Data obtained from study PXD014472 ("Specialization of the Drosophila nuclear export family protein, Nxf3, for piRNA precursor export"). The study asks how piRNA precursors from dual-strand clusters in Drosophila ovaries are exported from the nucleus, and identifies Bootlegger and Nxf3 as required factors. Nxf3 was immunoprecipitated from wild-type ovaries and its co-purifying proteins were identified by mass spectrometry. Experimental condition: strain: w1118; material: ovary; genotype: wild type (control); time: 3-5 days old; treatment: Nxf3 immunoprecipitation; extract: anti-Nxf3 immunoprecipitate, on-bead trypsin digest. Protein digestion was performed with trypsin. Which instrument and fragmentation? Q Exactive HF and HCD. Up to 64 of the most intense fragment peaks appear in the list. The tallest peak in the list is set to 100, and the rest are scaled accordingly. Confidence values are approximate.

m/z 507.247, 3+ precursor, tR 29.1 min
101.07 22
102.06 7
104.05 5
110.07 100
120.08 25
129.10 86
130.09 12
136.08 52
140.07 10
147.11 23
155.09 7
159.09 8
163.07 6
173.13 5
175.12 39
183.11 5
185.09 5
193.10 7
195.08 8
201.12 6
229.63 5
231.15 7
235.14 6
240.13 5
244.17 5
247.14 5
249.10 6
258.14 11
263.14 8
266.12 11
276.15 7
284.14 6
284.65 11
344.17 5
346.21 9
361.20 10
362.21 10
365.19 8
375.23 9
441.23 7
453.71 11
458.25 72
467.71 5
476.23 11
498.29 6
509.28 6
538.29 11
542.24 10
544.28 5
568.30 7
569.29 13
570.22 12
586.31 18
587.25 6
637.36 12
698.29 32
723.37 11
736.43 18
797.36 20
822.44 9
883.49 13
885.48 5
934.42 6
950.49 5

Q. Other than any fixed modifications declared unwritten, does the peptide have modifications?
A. Yes. What should be reported: cyclisation to pyroglutamate on the N-terminus.

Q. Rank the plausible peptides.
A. (-17.03)-QTGYHQVHQPWR - confident, 99%

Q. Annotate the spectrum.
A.
101.07 → Q immonium
110.07 → H immonium
136.08 → Y immonium
159.09 → W immonium
175.12 → y1+
185.09 → a2+
195.08 → b2-H2O+
229.63 → y3++
266.12 → internal-HQ
284.14 → internal-PW
344.17 → y2-NH3+
361.20 → y2+
365.19 → internal-HQV
441.23 → y3-NH3+
458.25 → y3+
467.71 → b8++
544.28 → y8++
568.30 → y4-H2O+
569.29 → y4-NH3+
586.31 → y4+
698.29 → b6+
723.37 → y5+
797.36 → b7+
822.44 → y6+
934.42 → b8+
950.49 → y7+

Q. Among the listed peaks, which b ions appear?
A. b6, b7 and b8.

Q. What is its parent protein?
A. Vitellogenin-2 (Yp2, P02844), residues 420 to 431; it is shared, with other genes numbering 1.

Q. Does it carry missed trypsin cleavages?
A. There are none.

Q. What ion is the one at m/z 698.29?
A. For m/z 698.29, the assignment is b6+: the first 6 residues (QTGYHQ), charge 1+.